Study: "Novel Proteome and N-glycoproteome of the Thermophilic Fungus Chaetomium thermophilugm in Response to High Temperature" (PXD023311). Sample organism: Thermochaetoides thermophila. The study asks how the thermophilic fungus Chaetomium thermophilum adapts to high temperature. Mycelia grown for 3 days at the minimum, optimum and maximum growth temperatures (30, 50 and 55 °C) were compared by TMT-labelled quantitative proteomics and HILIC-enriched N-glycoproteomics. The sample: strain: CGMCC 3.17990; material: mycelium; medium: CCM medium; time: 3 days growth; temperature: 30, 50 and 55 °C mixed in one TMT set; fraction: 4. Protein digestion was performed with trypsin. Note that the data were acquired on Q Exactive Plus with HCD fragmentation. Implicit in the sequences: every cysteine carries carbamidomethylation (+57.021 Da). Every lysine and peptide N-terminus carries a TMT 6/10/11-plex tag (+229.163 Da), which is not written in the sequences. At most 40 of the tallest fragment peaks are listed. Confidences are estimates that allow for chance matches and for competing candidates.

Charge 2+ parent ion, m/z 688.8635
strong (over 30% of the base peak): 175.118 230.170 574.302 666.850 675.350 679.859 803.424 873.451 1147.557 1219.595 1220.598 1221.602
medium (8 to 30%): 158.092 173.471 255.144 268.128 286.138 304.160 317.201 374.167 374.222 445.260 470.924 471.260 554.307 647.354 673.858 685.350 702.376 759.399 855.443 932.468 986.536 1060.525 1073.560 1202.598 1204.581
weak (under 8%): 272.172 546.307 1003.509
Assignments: 158.092 y1-NH3, 175.118 y1, 230.170 intact tag, 304.160 y2, 317.201 b1, 374.167 y3-NH3, 374.222 b2, 445.260 b3, 546.307 a4, 574.302 b4, 647.354 a5, 675.350 b5, 679.859 precursor-H2O²⁺, 685.350 y6-NH3, 702.376 y6, 803.424 y7, 855.443 b7-H2O, 873.451 b7, 932.468 y8, 986.536 b8, 1003.509 y9, 1060.525 y10, 1073.560 b9, 1202.598 b10
Proposed peptide: SGAETPTISER
Reliability: 0.99
Competing matches: n/a
Modified residues: only the fixed ones; Elemental formula: C54[13C]4H98N15[15N]O22; Intensity explained: 54%; Bonds covered: 9 of 10; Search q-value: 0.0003; Protein's organism: Chaetomium thermophilum; Residues whose order the peaks leave open: P6-T7